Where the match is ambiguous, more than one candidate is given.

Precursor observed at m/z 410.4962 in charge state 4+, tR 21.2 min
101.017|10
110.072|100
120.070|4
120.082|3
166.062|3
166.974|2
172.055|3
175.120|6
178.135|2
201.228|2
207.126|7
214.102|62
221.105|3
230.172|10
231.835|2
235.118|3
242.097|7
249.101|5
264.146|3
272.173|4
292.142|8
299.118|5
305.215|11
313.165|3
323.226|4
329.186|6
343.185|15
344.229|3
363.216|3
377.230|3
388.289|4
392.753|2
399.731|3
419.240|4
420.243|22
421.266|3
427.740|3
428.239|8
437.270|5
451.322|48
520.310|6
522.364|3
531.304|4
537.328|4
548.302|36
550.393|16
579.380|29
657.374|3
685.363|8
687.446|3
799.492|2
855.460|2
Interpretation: [TMTpro]-DQHLGPHVK[TMTpro] (99%)
Elemental formula: C61[13C]14H121N17[15N]4O19
Calculated mass: 1637.9499 Da
Matched intensity: 59%
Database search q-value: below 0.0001
Species: Mus musculus
Measured neutral mass: 1637.956 Da
Order not shown by the fragments: none
Assigned peaks: 110.07 [H immonium], 451.32 [y1], 548.30 [b2], 420.24 [b1], 550.39 [y2], 343.19 [b3(2+)], 305.22 [intact tag], 428.24 [b5(2+)], 685.36 [b3], 292.14 [internal-GPH], 207.13 [internal-PH-CO], 520.31 [a2], 657.37 [a3], 235.12 [internal-PH], 421.27 [y5(2+)], 344.23 [y3(2+)], 687.45 [y3], 399.73 [b4(2+)], 855.46 [b5], 392.75 [y4(2+)]

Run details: Taxonomy: Mus musculus. Conditions of this sample: material: medial prefrontal cortex. Digestion enzyme: trypsin. Instrument | Orbitrap Fusion Lumos.